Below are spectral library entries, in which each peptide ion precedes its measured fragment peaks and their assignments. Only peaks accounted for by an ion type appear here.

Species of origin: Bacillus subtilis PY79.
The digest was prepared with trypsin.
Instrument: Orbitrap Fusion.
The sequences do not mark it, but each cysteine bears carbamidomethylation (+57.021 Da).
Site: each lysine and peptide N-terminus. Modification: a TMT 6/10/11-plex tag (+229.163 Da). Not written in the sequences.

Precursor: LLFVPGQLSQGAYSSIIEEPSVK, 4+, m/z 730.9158
101.071 (I=3) (imm Q),
120.081 (I=3) (imm F),
136.076 (I=10) (imm Y),
155.082 (I=2) (internal PG),
157.098 (I=2) (internal PS-CO),
185.093 (I=3) (internal PS),
215.140 (I=2) (internal IE-CO),
216.099 (I=2) (internal SQ),
230.171 (I=15) (tag ion),
241.083 (I=2) (internal EE-H2O),
243.135 (I=3) (internal IE),
257.125 (I=2) (internal QGA),
259.094 (I=3) (internal EE),
273.121 (I=2) (internal SQG),
283.141 (I=20) (internal PGQ),
315.261 (I=3) (a1),
343.255 (I=7) (b1),
344.158 (I=2) (internal SQGA),
376.277 (I=36) (y1),
396.225 (I=4) (internal PGQL),
456.340 (I=16) (b2),
475.346 (I=14) (y2),
562.378 (I=20) (y3),
575.414 (I=5) (a3),
603.409 (I=52) (b3),
641.422 (I=2) (y4-H2O),
659.431 (I=85) (y4),
674.482 (I=7) (a4),
702.478 (I=100) (b4),
770.464 (I=5) (y5-H2O),
788.474 (I=9) (y5),
856.551 (I=7) (b6),
899.504 (I=3) (y6-H2O),
917.517 (I=14) (y6),
956.617 (I=3) (a7),
984.610 (I=25) (b7),
1030.600 (I=10) (y7),
1097.696 (I=14) (b8),
1184.723 (I=4) (b9),
1351.808 (I=3) (b11-H2O),
1369.810 (I=26) (b11)
Match probability: 0.99

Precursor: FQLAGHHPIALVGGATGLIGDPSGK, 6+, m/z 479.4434
110.072 (I=27) (imm H),
120.081 (I=7) (imm F),
143.118 (I=4) (internal GL-CO),
157.098 (I=4) (internal VG),
171.114 (I=2) (internal GL),
183.150 (I=4) (internal PI-CO),
185.093 (I=3) (internal PS),
211.145 (I=3) (internal PI),
230.171 (I=28) (tag ion),
235.120 (I=3) (internal HP),
282.182 (I=6) (internal PIA),
286.141 (I=5) (internal IGD),
376.277 (I=20) (y1),
377.240 (I=7) (b1),
433.299 (I=50) (y2),
502.321 (I=3) (y3-H2O),
505.299 (I=15) (b2),
520.331 (I=27) (y3),
599.374 (I=10) (y4-H2O),
617.384 (I=37) (y4),
689.421 (I=6) (b4),
746.443 (I=13) (b5),
789.432 (I=5) (y6),
855.507 (I=15) (a6),
883.502 (I=47) (b6),
992.567 (I=24) (a7),
1020.560 (I=68) (b7),
1117.615 (I=12) (b8),
1202.705 (I=39) (a9),
1230.700 (I=29) (b9),
1273.742 (I=5) (a10),
1284.715 (I=2) (b10-NH3),
1301.737 (I=100) (b10),
1386.827 (I=10) (a11),
1414.821 (I=47) (b11),
1485.891 (I=2) (a12),
1513.889 (I=11) (b12),
1570.915 (I=4) (b13),
1627.933 (I=14) (b14),
1698.970 (I=3) (b15)
Match probability: 0.99

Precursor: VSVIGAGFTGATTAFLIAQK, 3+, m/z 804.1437
120.081 (I=38) (imm F),
230.171 (I=28) (tag ion),
376.277 (I=42) (y1),
504.336 (I=56) (y2),
515.342 (I=14) (b3),
575.374 (I=98) (y3),
628.426 (I=27) (b4),
685.445 (I=18) (b5),
688.459 (I=50) (y4),
756.485 (I=41) (b6),
801.542 (I=17) (y5),
813.507 (I=100) (b7),
948.620 (I=18) (y6),
960.574 (I=49) (b8),
1100.635 (I=81) (b10-H2O)
Match probability: 0.99